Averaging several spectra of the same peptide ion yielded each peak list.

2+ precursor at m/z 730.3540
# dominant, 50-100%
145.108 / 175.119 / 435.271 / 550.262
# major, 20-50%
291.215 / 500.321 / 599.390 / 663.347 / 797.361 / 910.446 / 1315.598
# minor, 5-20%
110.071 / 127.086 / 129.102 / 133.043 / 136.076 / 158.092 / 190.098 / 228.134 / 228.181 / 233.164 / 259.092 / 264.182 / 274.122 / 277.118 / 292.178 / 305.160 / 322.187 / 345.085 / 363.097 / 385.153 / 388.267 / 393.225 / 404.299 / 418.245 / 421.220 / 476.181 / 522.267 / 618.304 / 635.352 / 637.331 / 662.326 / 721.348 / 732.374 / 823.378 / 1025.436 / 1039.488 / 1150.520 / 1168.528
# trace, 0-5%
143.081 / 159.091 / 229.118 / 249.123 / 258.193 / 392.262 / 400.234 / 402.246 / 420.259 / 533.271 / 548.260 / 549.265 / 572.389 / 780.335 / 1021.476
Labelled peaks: 175.12 y(1) +R, 322.19 y(2) +F, 435.27 y(3) +L, 637.33 y(5) +SD, 797.36 y(6) +C[Carbamidomethyl], 1039.49 y(8) +EL, 1168.53 y(9) +E, 292.18 b(1) +[iTRAQ4plex]-F, 421.22 b(2) +E, 550.26 b(3) +E, 663.35 b(4) +L, 823.38 b(5) +C[Carbamidomethyl], 1025.44 b(7) +SD, 158.09 y(1)-NH3, 305.16 y(2)-NH3, 418.25 y(3)-NH3, 533.27 y(4)-NH3, 780.34 y(6)-NH3, 1021.48 y(8)-H2O, 1150.52 y(9)-H2O, 264.18 a(1), 393.23 a(2), 522.27 a(3), 635.35 a(4), 721.35 p-H2O(2+), 229.12 internal-DL, 259.09 internal-EE, 274.12 internal-LC[Carbamidomethyl], 345.09 internal-C[Carbamidomethyl]SD-H2O, 363.10 internal-C[Carbamidomethyl]SD, 476.18 internal-LC[Carbamidomethyl]SD, 133.04 immonium C(cam), 145.11 cleaved tag
Sequences that fit:
#1 [iTRAQ4plex]-FEELC[Carbamidomethyl]SDLFR (secure)
Mods: an iTRAQ 4-plex tag on the N-terminus and carbamidomethylation on C5; Elemental formula: C62[13C]3H98N15[15N]O20S; Cleavages seen: 8 of 9

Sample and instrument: Species of origin: Plasmodium falciparum. Fragmentation was carried out by HCD.